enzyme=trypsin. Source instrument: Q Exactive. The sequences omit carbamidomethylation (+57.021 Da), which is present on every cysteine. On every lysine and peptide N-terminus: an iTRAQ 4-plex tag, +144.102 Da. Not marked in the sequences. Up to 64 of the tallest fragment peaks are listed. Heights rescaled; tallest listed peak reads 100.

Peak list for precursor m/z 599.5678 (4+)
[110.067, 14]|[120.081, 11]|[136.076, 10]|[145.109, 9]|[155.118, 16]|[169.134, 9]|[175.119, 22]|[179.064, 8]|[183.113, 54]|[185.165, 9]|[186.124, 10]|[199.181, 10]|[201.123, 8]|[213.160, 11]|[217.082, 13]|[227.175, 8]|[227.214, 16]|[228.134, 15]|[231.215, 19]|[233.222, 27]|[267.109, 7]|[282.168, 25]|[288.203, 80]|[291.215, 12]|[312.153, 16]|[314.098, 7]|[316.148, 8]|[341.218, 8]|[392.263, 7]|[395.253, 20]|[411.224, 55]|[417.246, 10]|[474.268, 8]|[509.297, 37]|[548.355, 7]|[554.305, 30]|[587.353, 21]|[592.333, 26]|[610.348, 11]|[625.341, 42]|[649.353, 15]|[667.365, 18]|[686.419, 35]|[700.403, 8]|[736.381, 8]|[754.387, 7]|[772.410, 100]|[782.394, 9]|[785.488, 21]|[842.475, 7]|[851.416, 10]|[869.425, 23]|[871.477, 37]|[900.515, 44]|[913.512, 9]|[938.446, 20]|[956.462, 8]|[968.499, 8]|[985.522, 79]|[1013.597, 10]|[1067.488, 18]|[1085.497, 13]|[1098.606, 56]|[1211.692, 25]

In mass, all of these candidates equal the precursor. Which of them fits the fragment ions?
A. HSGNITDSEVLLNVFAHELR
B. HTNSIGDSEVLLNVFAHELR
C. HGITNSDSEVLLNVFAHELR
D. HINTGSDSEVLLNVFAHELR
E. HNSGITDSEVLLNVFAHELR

Choice D (HINTGSDSEVLLNVFAHELR). Tally of matched b and y ions: 15 for A, 15 for B, 16 for C, 18 for D and 16 for E.

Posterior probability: 0.99
Ion assignments: y1 at 175.119, y2 at 288.203, y3 at 417.246, y4 at 554.305, y5 at 625.341, y6 at 772.410, y7 at 871.477, y8 at 985.522, y9 at 1098.606, y10 at 1211.692, b1 at 282.168, b2 at 395.253, b3 at 509.297, b4 at 610.348, b5 at 667.365, b7 at 869.425, b8 at 956.462, b9 at 1085.497, y8-NH3 at 968.499, b4-H2O at 592.333, b5-H2O at 649.353, b6-H2O at 736.381, b7-H2O at 851.416, b8-H2O at 938.446, b9-H2O at 1067.488, int VL-CO at 185.165, int LL-CO at 199.181, int VL at 213.160, int SE at 217.082, int LL at 227.175, int IN at 228.134, int HE at 267.109, int SEV at 316.148, int LLN at 341.218, int LNVF at 474.268, imm F at 120.081, intact tag at 145.109